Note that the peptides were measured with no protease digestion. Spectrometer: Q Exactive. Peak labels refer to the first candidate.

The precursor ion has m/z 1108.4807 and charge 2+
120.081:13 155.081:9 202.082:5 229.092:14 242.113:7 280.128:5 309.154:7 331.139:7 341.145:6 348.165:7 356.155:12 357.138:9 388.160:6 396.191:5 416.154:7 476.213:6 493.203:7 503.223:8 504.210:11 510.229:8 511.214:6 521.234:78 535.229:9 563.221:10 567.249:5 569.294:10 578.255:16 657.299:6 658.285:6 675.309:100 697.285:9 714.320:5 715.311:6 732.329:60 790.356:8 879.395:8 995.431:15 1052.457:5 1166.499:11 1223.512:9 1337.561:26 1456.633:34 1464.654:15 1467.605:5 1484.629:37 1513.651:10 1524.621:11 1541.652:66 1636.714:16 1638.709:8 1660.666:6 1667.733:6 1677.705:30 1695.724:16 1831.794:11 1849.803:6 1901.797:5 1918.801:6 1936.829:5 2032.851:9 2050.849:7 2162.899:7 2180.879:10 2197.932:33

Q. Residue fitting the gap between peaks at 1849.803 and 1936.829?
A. Delta = 87.026; match: serine (S) (residue mass 87.032).

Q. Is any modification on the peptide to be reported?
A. No, none to report.

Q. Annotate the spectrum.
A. 120.081: F immonium, 155.081: internal-GP, 202.082: internal-SN, 229.092: b3+, 242.113: internal-PGS, 280.128: y2+, 309.154: internal-GPGP, 356.155: internal-PGSN, 416.154: b5-NH3+, 503.223: y5-H2O+, 504.210: y5-NH3+, 510.229: internal-PGPGSN, 521.234: y5+, 563.221: b6-NH3+, 578.255: y6+, 657.299: y7-H2O+, 658.285: y7-NH3+, 675.309: y7+, 714.320: y8-H2O+, 715.311: y8-NH3+, 732.329: y8+, 790.356: y17++, 879.395: y9+, 995.431: b10+, 1052.457: b11+, 1166.499: b13+, 1223.512: b14+, 1337.561: b15+, 1456.633: a16+, 1464.654: y16+, 1467.605: b16-NH3+, 1484.629: b16+, 1513.651: a17+, 1524.621: b17-NH3+, 1541.652: b17+, 1636.714: y18+, 1638.709: b18+, 1667.733: a19+, 1677.705: b19-H2O+, 1695.724: b19+, 1831.794: b21-H2O+, 1849.803: b21+, 1918.801: b22-H2O+, 1936.829: b22+, 2032.851: b23-H2O+, 2050.849: b23+

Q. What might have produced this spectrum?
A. GGNFGFGDSRGGGGNFGPGPGSNF 99%

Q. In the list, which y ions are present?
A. y2, y5, y6, y7, y8, y9, y16, y17 and y18.

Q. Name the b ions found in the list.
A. b3, b10, b11, b13, b14, b15, b16, b17, b18, b19, b21, b22 and b23.

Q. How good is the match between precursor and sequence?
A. Taking 1108.4806 as the calculated m/z, the error equals 0.0 ppm.

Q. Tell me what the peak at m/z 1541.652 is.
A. m/z 1541.652 is labelled b17+, which refers to the first 17 residues (GGNFGFGDSRGGGGNFG), charge 1+.